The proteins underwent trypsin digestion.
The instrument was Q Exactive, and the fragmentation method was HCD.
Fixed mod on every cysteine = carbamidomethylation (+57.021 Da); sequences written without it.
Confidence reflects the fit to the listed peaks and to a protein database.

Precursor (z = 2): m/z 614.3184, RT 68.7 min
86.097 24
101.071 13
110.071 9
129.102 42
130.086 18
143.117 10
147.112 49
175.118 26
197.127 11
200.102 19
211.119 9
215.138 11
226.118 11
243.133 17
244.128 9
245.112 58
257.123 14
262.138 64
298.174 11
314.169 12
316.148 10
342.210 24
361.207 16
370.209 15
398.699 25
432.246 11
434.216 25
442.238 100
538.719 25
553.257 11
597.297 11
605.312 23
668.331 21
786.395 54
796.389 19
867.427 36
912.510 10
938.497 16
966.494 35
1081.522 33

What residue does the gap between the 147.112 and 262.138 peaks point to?
Gap: 115.026 | Match: aspartate (D) | Residue mass: 115.027

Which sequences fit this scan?
ARVDPEQAVDK - confident

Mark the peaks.
101.071,imm. Q
129.102,y1-18
130.086,y1-17
147.112,y1
200.102,QA internal
211.119,b2-17
244.128,y2-18
245.112,y2-17
262.138,y2
361.207,y3
398.699,b7^2
432.246,y4
434.216,b8^2
442.238,b4
605.312,p-18^2
668.331,b6
786.395,y7
796.389,b7
867.427,b8
938.497,a9
966.494,b9
1081.522,b10

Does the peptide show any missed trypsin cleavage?
Yes, 1; the enzyme did not cut after R2.

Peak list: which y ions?
y1, y2, y3, y4 and y7.

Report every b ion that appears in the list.
b4, b6, b7, b8, b9 and b10.

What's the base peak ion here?
It is b4 at m/z 442.238: the first 4 residues (ARVD), charge 1+.